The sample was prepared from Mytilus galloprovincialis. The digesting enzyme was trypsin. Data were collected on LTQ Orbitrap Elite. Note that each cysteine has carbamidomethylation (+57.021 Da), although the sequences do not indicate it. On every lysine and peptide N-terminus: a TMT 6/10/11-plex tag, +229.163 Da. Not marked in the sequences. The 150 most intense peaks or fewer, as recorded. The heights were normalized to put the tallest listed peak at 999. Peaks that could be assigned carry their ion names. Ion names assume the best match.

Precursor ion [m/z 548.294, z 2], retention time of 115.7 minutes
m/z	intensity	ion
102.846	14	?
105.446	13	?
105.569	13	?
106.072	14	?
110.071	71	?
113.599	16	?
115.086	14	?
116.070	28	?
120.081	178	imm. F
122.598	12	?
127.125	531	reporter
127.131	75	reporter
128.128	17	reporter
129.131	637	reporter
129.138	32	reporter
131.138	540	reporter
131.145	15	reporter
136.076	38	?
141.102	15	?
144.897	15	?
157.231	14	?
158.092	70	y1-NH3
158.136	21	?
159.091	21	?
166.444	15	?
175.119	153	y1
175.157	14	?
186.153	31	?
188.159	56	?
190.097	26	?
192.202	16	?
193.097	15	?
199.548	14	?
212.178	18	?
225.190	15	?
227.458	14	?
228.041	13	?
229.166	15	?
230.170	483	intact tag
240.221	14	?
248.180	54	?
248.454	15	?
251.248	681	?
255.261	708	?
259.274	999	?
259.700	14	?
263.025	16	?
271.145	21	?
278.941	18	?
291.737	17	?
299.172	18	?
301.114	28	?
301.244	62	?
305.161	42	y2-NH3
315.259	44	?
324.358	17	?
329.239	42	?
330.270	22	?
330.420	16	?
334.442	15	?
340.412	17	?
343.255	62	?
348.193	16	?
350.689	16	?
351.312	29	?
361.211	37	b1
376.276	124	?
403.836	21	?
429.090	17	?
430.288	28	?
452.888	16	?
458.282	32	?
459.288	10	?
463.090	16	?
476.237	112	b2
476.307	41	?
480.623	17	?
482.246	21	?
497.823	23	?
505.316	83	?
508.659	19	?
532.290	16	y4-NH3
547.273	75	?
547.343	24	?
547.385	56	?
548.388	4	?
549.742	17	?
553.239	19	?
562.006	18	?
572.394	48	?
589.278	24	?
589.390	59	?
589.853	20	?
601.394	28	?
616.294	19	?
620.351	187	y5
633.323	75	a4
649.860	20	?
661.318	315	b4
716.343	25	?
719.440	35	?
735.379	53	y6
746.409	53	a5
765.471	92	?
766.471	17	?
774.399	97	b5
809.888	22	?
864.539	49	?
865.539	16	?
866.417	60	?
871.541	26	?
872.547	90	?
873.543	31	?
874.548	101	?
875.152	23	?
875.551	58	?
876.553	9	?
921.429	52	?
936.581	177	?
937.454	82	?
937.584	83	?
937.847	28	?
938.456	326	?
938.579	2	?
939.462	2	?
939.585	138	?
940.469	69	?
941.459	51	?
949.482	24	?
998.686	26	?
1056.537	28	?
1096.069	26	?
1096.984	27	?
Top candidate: MDANLFR [90%]
Modifications: only the fixed ones
Molecular formula: C45[13C]4H79N12[15N]O13S
Calculated monoisotopic mass: 1094.5746 Da
Share of listed intensity explained: 37%